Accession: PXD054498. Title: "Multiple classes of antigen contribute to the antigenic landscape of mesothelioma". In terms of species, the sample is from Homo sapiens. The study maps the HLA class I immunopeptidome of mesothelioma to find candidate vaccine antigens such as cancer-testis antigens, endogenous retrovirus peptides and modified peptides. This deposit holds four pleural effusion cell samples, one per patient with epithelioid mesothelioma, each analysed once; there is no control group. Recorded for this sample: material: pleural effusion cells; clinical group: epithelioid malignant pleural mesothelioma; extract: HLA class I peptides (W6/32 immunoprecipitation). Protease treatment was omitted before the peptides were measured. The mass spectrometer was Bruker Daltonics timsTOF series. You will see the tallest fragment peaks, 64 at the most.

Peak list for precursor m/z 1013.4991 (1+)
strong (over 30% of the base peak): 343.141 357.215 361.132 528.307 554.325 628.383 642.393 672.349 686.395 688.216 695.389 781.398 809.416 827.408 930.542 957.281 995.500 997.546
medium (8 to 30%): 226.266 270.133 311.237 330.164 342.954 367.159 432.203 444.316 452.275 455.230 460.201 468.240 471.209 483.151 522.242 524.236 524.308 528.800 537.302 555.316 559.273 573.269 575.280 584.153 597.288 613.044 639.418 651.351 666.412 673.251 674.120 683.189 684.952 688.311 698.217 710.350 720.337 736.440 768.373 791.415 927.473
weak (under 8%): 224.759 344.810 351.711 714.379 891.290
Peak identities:
b8	809.416
prec-H2O	995.500
y4	554.325
y7	827.408
b7	672.349
internal SGSE	361.132
b5	460.201
b6	559.273
y3	455.230
a5	432.203
b8-H2O	791.415
Proposed sequence: VSGSEVLHW
Confidence in the match: low
Other contenders: SVSRELHAD, low
Observed mass: 1012.492 Da